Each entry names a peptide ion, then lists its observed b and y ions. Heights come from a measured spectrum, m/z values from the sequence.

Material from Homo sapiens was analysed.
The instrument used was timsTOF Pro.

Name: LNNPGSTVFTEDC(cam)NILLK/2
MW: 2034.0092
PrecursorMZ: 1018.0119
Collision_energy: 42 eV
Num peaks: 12
342.177 59 b3
373.281 37 y3
496.251 41 b5
583.283 100 b6
684.331 40 b7
760.439 26 y6
783.400 34 b8
875.466 35 y7
1105.556 41 y9
1252.624 28 y10
1351.693 35 y11
1539.772 6 y13

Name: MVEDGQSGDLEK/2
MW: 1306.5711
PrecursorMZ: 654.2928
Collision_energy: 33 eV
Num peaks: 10
389.239 53 y3
475.186 35 b4
532.207 76 b5
561.288 46 y5
648.320 53 y6
776.378 14 y7
833.400 100 y8
948.427 51 y9
1077.469 27 y10
1176.538 24 y11

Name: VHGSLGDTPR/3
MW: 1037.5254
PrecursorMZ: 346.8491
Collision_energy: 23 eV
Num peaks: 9
237.135 55 b2
272.172 82 y2
294.156 94 b3
373.219 48 y3
381.188 54 b4
470.236 69 y9++
488.246 65 y4
545.268 100 y5
551.294 48 b6

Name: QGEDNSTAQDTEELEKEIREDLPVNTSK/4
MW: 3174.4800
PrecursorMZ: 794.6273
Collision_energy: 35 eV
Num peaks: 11
315.130 55 b3
449.235 61 y4
645.357 31 y6
764.920 63 y13++
829.441 100 y14++
931.375 7 b9
950.505 36 y16++
952.903 62 b17++
1015.026 92 y17++
1046.402 69 b10
1123.063 9 y19++

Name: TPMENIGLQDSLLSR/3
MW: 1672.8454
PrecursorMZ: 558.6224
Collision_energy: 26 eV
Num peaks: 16
244.663 11 y4++
262.151 42 y2
330.148 13 b3
375.235 56 y3
409.722 40 y7++
459.191 30 b4
488.319 66 y4
573.234 41 b5
575.351 35 y5
686.318 12 b6
690.378 100 y6
743.339 63 b7
818.437 46 y7
856.423 27 b8
988.542 5 y9
1099.509 15 b10

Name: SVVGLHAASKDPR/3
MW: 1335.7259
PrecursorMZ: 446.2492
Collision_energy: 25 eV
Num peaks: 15
272.172 100 y2
286.176 29 b3
372.704 4 y7++
387.199 16 y3
441.233 34 y8++
526.286 51 y10++
533.288 50 b11++
575.820 44 y11++
602.326 34 y5
673.363 31 y6
735.415 23 b8
744.400 22 y7
822.447 20 b9
881.459 40 y8
1051.564 8 y10

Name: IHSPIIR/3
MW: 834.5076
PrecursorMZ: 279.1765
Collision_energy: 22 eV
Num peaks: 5
251.150 41 b2
288.203 100 y2
338.182 64 b3
401.287 70 y3
498.340 89 y4

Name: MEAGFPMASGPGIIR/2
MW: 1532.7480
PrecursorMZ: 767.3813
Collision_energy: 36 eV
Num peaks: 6
389.149 28 b4
770.452 54 y8
835.348 88 b8
901.492 36 y9
998.545 63 y10
1145.614 100 y11

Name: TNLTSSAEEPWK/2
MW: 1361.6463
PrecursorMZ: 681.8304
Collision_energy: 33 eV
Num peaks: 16
216.098 49 b2
329.182 35 b3
333.192 46 y2
430.230 96 b4
430.245 35 y3
517.262 37 b5
559.287 43 y4
604.294 27 b6
675.331 20 b7
688.330 29 y5
759.367 65 y6
846.399 27 y7
933.416 34 b9
933.431 100 y8
1034.479 50 y9
1147.563 23 y10

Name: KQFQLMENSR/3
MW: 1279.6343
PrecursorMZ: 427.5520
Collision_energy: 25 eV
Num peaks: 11
257.161 34 b2
376.194 28 y3
404.229 35 b3
453.231 21 b7++
505.237 100 y4
532.288 27 b4
636.277 33 y5
645.372 19 b5
749.361 15 y6
776.412 19 b6
877.420 11 y7

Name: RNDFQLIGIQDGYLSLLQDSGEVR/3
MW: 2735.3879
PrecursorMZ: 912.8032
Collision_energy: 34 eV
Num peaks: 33
274.187 49 y2
331.156 67 b5++
460.251 51 y4
508.772 73 y9++
529.293 78 b9++
533.247 63 b4
547.283 50 y5
552.288 81 y10++
593.322 55 b10++
608.830 62 y11++
661.305 53 b5
662.310 61 y6
679.347 78 b12++
760.878 100 b13++
774.389 57 b6
776.386 31 y14++
790.369 61 y7
817.420 73 b14++
840.415 48 y15++
860.936 91 b15++
887.473 70 b7
903.453 78 y8
917.478 70 b16++
925.468 56 y17++
944.495 42 b8
974.020 90 b17++
1038.552 57 y19++
1057.579 45 b9
1103.569 86 y10
1139.079 57 b20++
1185.637 58 b10
1216.653 60 y11
1436.738 83 y13

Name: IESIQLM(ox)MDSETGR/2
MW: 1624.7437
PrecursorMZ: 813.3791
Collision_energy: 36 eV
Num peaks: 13
243.134 100 b2
330.166 91 b3
443.250 81 b4
549.263 40 y5
571.309 60 b5
664.290 52 y6
684.393 75 b6
795.330 29 y7
831.428 62 b7
942.366 25 y8
1055.450 78 y9
1183.508 63 y10
1293.570 36 b11

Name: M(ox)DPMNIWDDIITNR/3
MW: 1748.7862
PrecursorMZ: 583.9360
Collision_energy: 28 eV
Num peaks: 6
360.122 77 b3
616.378 56 y5
718.290 59 b6
731.405 77 y6
846.432 100 y7
1032.511 23 y8

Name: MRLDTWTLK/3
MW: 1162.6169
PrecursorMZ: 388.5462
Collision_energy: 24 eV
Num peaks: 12
260.197 100 y2
288.149 73 b2
361.245 39 y3
401.233 35 b3
402.197 43 b6++
516.260 38 b4
516.795 66 y8++
547.324 32 y4
617.308 31 b5
648.372 46 y5
763.398 27 y6
904.435 57 b7